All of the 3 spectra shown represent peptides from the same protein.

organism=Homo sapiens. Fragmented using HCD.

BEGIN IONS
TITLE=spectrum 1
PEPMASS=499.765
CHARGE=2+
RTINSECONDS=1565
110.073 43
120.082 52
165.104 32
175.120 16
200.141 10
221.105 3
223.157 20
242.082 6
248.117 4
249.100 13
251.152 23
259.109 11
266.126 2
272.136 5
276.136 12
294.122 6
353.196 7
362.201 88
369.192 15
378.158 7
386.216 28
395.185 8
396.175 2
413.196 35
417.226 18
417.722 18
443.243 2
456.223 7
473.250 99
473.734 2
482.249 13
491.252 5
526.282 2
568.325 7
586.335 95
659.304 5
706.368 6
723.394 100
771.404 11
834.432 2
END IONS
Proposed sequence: FQHLSPNR
How sure: almost certain
Fragment assignments: imm H 110.073 | imm F 120.082 | y1 175.120 | int(HL-CO) 223.157 | int(HL) 251.152 | b2-NH3 259.109 | int(QH) 266.126 | y2-NH3 272.136 | b2 276.136 | y6-H2O(2+) 353.196 | y6(2+) 362.201 | y3-NH3 369.192 | y3 386.216 | b3-H2O 395.185 | b3 413.196 | y7-H2O(2+) 417.226 | y7-NH3(2+) 417.722 | y4-NH3 456.223 | y4 473.250 | prec-NH3(2+) 491.252 | b4 526.282 | y5-H2O 568.325 | y5 586.335 | y6-NH3 706.368 | y6 723.394 | y7-NH3 834.432

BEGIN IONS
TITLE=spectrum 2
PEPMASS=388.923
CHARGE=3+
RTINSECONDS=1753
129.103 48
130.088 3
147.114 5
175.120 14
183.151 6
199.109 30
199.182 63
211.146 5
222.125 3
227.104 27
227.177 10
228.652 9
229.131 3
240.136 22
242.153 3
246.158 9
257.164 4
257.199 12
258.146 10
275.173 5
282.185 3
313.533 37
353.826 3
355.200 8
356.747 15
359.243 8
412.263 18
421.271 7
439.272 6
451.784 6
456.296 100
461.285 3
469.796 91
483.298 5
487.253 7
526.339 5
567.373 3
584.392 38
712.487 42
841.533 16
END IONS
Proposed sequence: LLPEKKPLAR
How sure: almost certain
Fragment assignments: y1 175.120 | int(LP-CO) 183.151 | int(PE-CO) 199.109 | a2 199.182 | int(LP) 211.146 | int(PE) 227.104 | b2 227.177 | y4(2+) 228.652 | y2-NH3 229.131 | int(EK-H2O) 240.136 | y2 246.158 | int(KK) 257.199 | int(EK) 258.146 | b5-H2O(2+) 282.185 | y8(3+) 313.533 | int(PEK) 355.200 | y6(2+) 356.747 | y3 359.243 | y7-H2O(2+) 412.263 | y7(2+) 421.271 | y4-NH3 439.272 | y4 456.296 | y8-NH3(2+) 461.285 | y8(2+) 469.796 | int(PEKK) 483.298 | y9(2+) 526.339 | y5 584.392 | y6 712.487 | y7 841.533

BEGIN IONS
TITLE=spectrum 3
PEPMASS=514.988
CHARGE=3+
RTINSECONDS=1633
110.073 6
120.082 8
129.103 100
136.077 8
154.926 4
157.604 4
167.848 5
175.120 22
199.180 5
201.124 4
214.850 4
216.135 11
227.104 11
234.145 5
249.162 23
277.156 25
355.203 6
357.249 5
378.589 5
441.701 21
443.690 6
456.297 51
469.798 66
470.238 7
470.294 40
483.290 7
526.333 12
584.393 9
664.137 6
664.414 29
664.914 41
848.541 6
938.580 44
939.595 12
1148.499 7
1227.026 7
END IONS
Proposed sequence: SKYLLPEKKPLAR
How sure: almost certain
Fragment assignments: imm Y 136.077 | y1 175.120 | b2 216.135 | int(PEK) 355.203 | y4 456.297 | y8(2+) 469.798 | y9(2+) 526.333 | y5 584.393 | y11(2+) 664.414 | y11(2+) iso1 664.914 | y8 938.580

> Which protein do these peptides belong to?
Ankyrin repeat domain-containing protein 55 (ANKRD55, Q3KP44).

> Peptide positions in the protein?
SKYLLPEKKPLAR (414-426), LLPEKKPLAR (417-426), FQHLSPNR (547-554).

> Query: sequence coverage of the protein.
3% of the protein: 21 of 614 residues.